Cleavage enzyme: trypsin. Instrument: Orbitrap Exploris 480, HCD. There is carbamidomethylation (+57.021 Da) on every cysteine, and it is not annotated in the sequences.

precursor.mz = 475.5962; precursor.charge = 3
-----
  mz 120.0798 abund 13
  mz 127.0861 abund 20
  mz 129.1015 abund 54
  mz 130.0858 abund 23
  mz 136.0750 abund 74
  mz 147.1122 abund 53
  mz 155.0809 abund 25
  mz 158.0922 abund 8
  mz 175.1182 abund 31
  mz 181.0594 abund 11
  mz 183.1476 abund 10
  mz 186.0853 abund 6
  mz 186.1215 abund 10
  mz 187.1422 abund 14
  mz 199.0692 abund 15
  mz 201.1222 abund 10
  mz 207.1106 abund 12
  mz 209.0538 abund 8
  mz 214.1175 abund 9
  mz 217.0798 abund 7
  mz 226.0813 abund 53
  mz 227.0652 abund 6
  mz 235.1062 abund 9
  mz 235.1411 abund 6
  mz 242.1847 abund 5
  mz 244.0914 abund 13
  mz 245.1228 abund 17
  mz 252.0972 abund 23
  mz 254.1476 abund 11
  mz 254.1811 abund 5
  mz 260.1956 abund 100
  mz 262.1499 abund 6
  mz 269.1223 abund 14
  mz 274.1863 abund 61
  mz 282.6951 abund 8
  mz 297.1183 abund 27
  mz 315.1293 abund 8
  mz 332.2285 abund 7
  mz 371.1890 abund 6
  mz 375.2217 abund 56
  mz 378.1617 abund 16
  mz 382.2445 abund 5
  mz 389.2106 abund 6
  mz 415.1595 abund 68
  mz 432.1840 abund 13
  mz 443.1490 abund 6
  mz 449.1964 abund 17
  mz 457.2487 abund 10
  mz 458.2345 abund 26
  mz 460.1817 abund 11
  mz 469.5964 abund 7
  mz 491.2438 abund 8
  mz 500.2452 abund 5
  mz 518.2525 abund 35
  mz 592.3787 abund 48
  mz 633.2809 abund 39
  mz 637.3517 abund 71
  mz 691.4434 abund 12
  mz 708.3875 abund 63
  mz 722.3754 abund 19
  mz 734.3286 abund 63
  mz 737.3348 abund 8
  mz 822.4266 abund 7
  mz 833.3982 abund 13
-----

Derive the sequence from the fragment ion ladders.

The precursor sits at m/z 475.5962 with charge 3+, so the neutral mass is 1423.767 Da.

From the C-terminus, the y series, with water plus one proton (19.018) as its origin:
y1 175.1182: +156.1004 = R
y2 274.1863: +99.0681 = V
y3 389.2106: +115.0243 = D
y4 518.2525: +129.0419 = E
y5 633.2809: +115.0284 = D
y6 734.3286: +101.0477 = T
y7 833.3982: +99.0696 = V
Step from the last y ion to MH+: 591.38 = a gap that this step does not resolve

Here is the b series, read from the N-terminus and starting from a proton (1.007):
b2 155.0809: +154.0736 = a gap (could be G + P, in either order)
b3 254.1476: +99.0667 = V
b4 382.2445: +128.0969 = K
b6 592.3787: +210.1342 = a gap (could be L/I + P, in either order)
b7 691.4434: +99.0647 = V

The steps fix {154.0736}VK{210.1342}VTDEDVR, where a mass stands for residues that they leave open.

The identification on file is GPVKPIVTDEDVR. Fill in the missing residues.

GP accounts for the 154.0736 gap (calc. 154.074).
PI accounts for the 210.1342 gap (calc. 210.137).
The whole peptide comes to 1423.767 Da, against 1423.767 measured.

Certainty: firm
Marked peaks: y6 at 734.3286, y2 at 274.1863, b6 at 592.3787, y5 at 633.2809, y4 at 518.2525, y1 at 175.1182, b2 at 155.0809, a2 at 127.0861, y7 at 833.3982, b7 at 691.4434, b3 at 254.1476, y1-NH3 at 158.0922, precursor-H2O³⁺ at 469.5964, y3 at 389.2106, y4-H2O at 500.2452, b4 at 382.2445